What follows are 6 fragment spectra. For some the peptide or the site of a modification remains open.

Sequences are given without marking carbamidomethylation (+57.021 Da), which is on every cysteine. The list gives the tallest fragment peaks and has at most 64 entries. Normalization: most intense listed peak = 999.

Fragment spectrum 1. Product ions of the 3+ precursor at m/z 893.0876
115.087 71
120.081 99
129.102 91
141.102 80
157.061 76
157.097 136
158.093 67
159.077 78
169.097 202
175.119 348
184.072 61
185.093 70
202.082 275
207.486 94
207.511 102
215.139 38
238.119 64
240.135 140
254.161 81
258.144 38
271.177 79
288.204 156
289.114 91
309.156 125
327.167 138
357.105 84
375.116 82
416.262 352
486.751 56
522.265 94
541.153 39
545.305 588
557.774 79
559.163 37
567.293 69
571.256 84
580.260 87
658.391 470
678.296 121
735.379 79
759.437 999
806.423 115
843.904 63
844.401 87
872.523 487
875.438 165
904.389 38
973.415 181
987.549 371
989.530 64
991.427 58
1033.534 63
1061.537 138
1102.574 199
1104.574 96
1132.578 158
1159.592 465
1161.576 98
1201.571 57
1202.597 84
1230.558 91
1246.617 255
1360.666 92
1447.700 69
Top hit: VGTS[Phospho]PRPESPAASNSGDDLTIEQLR
P(correct): 98%
Taxon: Neurospora crassa
Peak assignments: 129.102 a_2, 141.102 int. PA-CO, 157.097 b_2, 158.093 y_1-NH3, 159.077 int. GT, 169.097 int. PA, 175.119 y_1, 184.072 int. SN-H2O, 185.093 int. SP, 202.082 int. SN, 215.139 int. LT, 240.135 b_3-H2O, 254.161 int. PR, 258.144 b_3, 271.177 y_2-NH3, 288.204 y_2, 289.114 int. SNS, 327.167 b_4-H3PO4, 375.116 int. SGDD, 416.262 y_3, 545.305 y_4, 571.256 b_11-H2O²⁺, 580.260 b_11²⁺, 658.391 y_5, 678.296 b_6, 759.437 y_6, 806.423 b_8-H3PO4, 872.523 y_7, 904.389 b_8, 973.415 b_9-H2O, 987.549 y_8, 991.427 b_9, 1061.537 b_11-H3PO4, 1102.574 y_9, 1132.578 b_12-H3PO4, 1159.592 y_10, 1161.576 y_22-H3PO4²⁺, 1201.571 y_22-H2O²⁺, 1230.558 b_12, 1246.617 y_11, 1360.666 y_12, 1447.700 y_13

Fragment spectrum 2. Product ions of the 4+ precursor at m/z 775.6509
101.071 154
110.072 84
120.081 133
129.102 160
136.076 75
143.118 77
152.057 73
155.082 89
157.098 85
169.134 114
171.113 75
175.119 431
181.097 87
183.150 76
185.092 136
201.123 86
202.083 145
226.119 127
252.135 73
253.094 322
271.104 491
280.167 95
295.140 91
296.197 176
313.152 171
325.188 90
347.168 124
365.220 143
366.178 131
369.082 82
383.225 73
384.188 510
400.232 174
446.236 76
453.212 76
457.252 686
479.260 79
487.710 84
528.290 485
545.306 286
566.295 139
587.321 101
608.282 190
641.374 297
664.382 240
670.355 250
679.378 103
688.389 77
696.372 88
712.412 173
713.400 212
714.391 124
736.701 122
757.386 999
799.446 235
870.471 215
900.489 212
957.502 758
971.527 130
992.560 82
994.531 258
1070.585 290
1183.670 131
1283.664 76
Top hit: KAIQNGTPLS[Phospho]PTLAGISSPSQATSALAGPGAR
P(correct): 80%
Peak assignments: 101.071 Q immonium, 175.119 y_1, 226.119 int. AGP, 295.140 int. PSQ-H2O, 296.197 b_3-NH3, 313.152 int. PSQ, 384.188 int. PSQA, 400.232 y_4, 457.252 y_5, 528.290 y_6, 545.306 b_11-H3PO4²⁺, 641.374 y_7, 696.372 b_7-NH3, 712.412 y_8, 713.400 b_7, 799.446 y_9, 900.489 y_10, 957.502 b_19²⁺, 971.527 y_11, 992.560 b_10-H3PO4, 1283.664 y_14

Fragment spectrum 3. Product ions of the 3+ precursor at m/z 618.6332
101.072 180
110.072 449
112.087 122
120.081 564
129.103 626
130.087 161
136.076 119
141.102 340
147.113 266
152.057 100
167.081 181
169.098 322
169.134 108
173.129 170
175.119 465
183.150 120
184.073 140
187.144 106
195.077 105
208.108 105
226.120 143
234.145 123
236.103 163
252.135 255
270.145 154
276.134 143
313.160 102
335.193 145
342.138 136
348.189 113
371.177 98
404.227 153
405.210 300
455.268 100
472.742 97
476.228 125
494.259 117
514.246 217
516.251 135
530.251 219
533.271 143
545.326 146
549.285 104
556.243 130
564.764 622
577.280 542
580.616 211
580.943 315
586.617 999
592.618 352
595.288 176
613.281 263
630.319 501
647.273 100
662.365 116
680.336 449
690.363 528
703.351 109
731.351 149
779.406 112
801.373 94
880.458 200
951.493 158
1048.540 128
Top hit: SS[Phospho]PPPFLPATVFQGSNK
P(correct): 75%
Alternatives: S[Phospho]SPPPFLPATVFQGSNK (confidence 20%)
Taxon: Neurospora crassa
Peak assignments for the leading candidate: 101.072 Q immonium, 120.081 F immonium, 129.103 y_1-H2O, 130.087 y_1-NH3, 147.113 y_1, 252.135 int. PAT-H2O, 270.145 int. PAT, 348.189 y_3, 405.210 y_4, 455.268 int. PPFL, 533.271 y_5, 595.288 b_6-H3PO4, 680.336 y_6, 779.406 y_7, 880.458 y_8, 951.493 y_9, 1048.540 y_10

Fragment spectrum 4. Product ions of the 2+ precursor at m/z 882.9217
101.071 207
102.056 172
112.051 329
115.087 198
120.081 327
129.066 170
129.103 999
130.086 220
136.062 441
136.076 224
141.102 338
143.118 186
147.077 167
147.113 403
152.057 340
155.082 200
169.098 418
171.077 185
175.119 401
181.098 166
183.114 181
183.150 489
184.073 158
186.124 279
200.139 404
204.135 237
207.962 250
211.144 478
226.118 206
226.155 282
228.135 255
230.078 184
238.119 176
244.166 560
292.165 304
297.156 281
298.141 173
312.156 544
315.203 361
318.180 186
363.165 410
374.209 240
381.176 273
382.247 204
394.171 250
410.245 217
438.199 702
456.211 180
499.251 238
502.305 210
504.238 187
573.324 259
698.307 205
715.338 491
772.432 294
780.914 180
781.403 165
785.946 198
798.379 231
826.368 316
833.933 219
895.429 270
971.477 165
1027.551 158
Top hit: AGAPLYKAPT[Phospho]PNGENGK
P(correct): 98%
Taxon: Neurospora crassa
Peak assignments: 101.071 a_2, 102.056 E immonium, 129.066 b_2, 129.103 y_1-H2O, 130.086 y_1-NH3, 136.076 Y immonium, 147.113 y_1, 186.124 y_2-H2O, 204.135 y_2, 226.118 int. GAP, 297.156 b_4, 318.180 y_3, 374.209 int. PLY, 382.247 a_5, 410.245 b_5, 502.305 int. PLYK, 504.238 y_5, 698.307 y_7-NH3, 715.338 y_7, 772.432 b_8, 798.379 y_8-H3PO4, 833.933 parent-H3PO4²⁺, 895.429 y_9-H3PO4

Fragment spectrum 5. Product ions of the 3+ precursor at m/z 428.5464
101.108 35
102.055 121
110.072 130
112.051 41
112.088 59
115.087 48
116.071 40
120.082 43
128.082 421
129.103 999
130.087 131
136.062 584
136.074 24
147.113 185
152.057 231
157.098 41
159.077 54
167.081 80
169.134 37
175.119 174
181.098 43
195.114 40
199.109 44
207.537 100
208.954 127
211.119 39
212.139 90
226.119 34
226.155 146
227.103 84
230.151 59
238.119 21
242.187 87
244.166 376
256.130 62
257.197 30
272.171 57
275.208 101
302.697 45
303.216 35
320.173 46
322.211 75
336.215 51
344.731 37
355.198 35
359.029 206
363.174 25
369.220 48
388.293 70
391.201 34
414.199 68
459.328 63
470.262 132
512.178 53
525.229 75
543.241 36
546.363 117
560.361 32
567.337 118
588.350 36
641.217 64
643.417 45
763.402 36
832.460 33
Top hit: KTS[Phospho]DEPSALKK
P(correct): 85%
Alternatives: KT[Phospho]SDEPSALKK (confidence 15%)
Taxon: Neurospora crassa
Peak assignments for the leading candidate: 101.108 a_1, 102.055 E immonium, 129.103 y_1-H2O, 130.087 y_1-NH3, 147.113 y_1, 212.139 b_2-H2O, 230.151 b_2, 257.197 y_2-H2O, 275.208 y_2, 322.211 y_6²⁺, 388.293 y_3, 414.199 b_4-H3PO4, 459.328 y_4, 512.178 b_4, 543.241 b_5-H3PO4, 546.363 y_5, 641.217 b_5, 643.417 y_6

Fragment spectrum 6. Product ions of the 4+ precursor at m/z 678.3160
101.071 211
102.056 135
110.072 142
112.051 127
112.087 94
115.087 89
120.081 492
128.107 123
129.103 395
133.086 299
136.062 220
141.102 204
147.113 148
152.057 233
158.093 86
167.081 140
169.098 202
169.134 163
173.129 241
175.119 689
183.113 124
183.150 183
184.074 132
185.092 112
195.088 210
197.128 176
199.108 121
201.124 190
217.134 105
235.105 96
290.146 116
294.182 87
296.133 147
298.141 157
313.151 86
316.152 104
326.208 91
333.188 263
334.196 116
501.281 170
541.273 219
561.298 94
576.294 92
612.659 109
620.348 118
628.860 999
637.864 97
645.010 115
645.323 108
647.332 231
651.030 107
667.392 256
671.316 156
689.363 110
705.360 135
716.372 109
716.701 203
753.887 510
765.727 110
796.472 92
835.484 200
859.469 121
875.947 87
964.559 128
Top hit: GHTPSGQQS[Phospho]PFPSQLPPRPETNDR
P(correct): 70%
Alternatives: GHTPS[Phospho]GQQSPFPSQLPPRPETNDR (confidence 15%)
Taxon: Neurospora crassa
Peak assignments for the leading candidate: 101.071 Q immonium, 102.056 E immonium, 110.072 H immonium, 112.087 R-NH3 immonium, 120.081 F immonium, 158.093 y_1-NH3, 175.119 y_1, 195.088 b_2, 290.146 y_2, 296.133 b_3, 313.151 int. PSQ, 541.273 y_9²⁺, 705.360 y_12²⁺, 753.887 y_13²⁺, 875.947 y_15²⁺

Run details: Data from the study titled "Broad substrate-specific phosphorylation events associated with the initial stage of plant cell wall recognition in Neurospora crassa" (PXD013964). Species of origin: Neurospora crassa. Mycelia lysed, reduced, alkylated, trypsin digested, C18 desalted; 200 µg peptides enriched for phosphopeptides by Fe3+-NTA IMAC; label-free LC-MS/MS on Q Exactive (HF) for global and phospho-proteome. Peptides were produced with trypsin as the protease.